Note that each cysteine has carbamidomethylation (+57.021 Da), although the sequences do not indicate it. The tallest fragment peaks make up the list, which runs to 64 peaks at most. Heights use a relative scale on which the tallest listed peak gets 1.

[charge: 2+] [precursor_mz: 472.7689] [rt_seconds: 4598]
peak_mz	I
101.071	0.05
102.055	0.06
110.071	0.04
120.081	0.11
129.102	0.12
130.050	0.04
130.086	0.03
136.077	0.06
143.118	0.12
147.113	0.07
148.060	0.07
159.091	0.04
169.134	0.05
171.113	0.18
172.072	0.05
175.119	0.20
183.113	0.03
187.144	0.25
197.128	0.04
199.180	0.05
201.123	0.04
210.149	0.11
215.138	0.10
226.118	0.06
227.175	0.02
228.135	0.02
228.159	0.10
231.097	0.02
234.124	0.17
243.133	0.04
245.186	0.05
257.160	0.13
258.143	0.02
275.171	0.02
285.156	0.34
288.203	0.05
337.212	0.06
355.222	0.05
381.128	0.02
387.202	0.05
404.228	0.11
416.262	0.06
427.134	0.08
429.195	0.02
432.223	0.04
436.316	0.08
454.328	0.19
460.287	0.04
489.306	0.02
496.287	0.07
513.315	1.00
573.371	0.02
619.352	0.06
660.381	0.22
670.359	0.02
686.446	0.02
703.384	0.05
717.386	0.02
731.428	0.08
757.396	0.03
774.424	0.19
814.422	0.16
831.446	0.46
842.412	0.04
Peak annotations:
y1 175.119
y2 288.203
y3 416.262
y4 513.315
y4 2+ 257.160
y5 660.381
y6 774.424
y7 831.446
b2 171.113
b3 285.156
b4 432.223
y4-NH3 496.287
y6-NH3 757.396
y7-NH3 814.422
a2 143.118
a4 404.228
int. GN 172.072
int. PQ 226.118
imm Q 101.071
imm F 120.081
Candidate sequences:
1) LGNFPQIR [very strong]
Monoisotopic mass: 943.5240 Da
Explained intensity: 58%
Bond coverage: 7 of 7
Order not fixed by the main ion series: none

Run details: Protein cleavage by trypsin. Which instrument and fragmentation? Q Exactive HF and HCD.